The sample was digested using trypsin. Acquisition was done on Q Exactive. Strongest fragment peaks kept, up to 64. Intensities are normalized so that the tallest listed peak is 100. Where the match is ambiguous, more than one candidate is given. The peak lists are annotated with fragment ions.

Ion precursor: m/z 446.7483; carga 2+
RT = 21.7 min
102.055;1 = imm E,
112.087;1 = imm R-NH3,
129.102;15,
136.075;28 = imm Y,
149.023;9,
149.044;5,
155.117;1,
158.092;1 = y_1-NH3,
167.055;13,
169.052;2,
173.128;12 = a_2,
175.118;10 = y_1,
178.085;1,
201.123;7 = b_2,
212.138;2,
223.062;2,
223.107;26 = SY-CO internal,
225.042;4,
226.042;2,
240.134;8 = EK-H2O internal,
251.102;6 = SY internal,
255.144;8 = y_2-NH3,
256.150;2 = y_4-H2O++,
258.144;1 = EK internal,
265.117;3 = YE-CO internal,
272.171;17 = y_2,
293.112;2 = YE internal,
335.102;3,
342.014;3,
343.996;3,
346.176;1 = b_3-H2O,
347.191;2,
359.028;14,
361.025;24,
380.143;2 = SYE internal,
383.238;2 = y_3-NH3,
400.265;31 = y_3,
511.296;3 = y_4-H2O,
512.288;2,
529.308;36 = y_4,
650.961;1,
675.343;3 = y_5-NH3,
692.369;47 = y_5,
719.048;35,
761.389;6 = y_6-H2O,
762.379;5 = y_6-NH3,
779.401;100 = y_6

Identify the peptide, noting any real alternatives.
ISYEKPR
Chance of being right: 0.99
Other contenders: n/a

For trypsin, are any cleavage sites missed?
No, none.